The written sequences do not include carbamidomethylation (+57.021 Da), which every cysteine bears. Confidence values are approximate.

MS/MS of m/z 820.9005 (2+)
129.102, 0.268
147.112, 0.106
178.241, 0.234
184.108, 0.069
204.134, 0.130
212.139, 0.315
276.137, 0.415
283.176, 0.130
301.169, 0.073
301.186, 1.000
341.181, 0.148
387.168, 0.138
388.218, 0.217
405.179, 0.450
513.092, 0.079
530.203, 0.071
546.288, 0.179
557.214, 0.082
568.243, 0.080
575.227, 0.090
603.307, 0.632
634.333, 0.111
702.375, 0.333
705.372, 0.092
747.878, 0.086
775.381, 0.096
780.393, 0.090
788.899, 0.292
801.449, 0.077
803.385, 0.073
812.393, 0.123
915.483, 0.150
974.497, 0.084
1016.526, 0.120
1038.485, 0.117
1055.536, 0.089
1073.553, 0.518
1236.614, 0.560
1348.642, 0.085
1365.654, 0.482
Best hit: M[+15.9949]KEYGTNVVGGTSPGK
ID confidence: 99%
Mods: oxidation on M1
Chemical formula: C69H113N19O25S
Theoretical neutral mass: 1639.7876 Da
Error: -0.7 ppm
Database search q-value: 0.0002
Organism: Prevotella intermedia
Order not shown by the fragments: M1-K2, G11-T12
Peak annotations:
129.102, 0.268 y1-18
147.112, 0.106 y1
178.241, 0.234 ?
184.108, 0.069 ?
204.134, 0.130 y2
212.139, 0.315 b2-64
276.137, 0.415 b2
283.176, 0.130 y3-18
301.169, 0.073 ?
301.186, 1.000 y3
341.181, 0.148 b3-64
387.168, 0.138 b3-18
388.218, 0.217 y4
405.179, 0.450 b3
513.092, 0.079 ?
530.203, 0.071 ?
546.288, 0.179 y6
557.214, 0.082 ?
568.243, 0.080 b4
575.227, 0.090 ?
603.307, 0.632 y7
634.333, 0.111 ?
702.375, 0.333 y8
705.372, 0.092 ?
747.878, 0.086 ?
775.381, 0.096 ?
780.393, 0.090 ?
788.899, 0.292 p-64^2+
801.449, 0.077 y9
803.385, 0.073 ?
812.393, 0.123 p-17^2+
915.483, 0.150 y10
974.497, 0.084 b9-64
1016.526, 0.120 y11
1038.485, 0.117 b9
1055.536, 0.089 y12-18
1073.553, 0.518 y12
1236.614, 0.560 y13
1348.642, 0.085 y14-17
1365.654, 0.482 y14

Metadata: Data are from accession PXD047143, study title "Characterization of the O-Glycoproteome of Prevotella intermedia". Sample from Prevotella intermedia ATCC 25611 = DSM 20706. Conditions of this sample: strain: ATCC 25611. Digestion was done with trypsin. Fragmentation was carried out by HCD, with Orbitrap Fusion Lumos as the instrument.